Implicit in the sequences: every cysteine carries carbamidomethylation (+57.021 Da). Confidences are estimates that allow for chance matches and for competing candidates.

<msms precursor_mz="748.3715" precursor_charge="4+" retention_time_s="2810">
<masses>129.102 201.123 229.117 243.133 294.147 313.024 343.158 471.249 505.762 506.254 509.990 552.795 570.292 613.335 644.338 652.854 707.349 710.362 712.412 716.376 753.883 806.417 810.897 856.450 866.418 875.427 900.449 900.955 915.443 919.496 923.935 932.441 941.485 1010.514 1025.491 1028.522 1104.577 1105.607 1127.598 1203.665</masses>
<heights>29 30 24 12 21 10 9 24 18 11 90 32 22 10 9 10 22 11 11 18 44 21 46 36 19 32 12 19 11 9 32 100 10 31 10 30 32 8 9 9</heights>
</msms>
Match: VEKIELNDSVNENSDTVGQIVHYIM(+15.99)K, 99%
Precursor error: -4.5 ppm
Bonds covered: 17 of 25
Protein's organism: Homo sapiens
Peak assignments:
932.441 y16++
810.897 y14++
753.883 y13++
875.427 y15++
923.935 y16-NH3++
1104.577 y9
552.795 y9++
1010.514 b9-H2O
201.123 a2
1028.522 b9
129.102 y1-H2O
229.117 b2
471.249 b8++
570.292 y4
707.349 y5
806.417 y6
294.147 y2
866.418 y15-H2O++
900.955 y16-CH4SO++ M+1
505.762 b9-H2O++
243.133 int IE
900.449 y16-CH4SO++
712.412 b6
506.254 b9-NH3++
710.362 y12++
652.854 y11++
1025.491 y18++
941.485 b8
919.496 y7
1203.665 y10
1127.598 b10
343.158 int LND
644.338 y11-NH3++

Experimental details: The sample was taken from Homo sapiens. enzyme=trypsin. Fragmentation | HCD.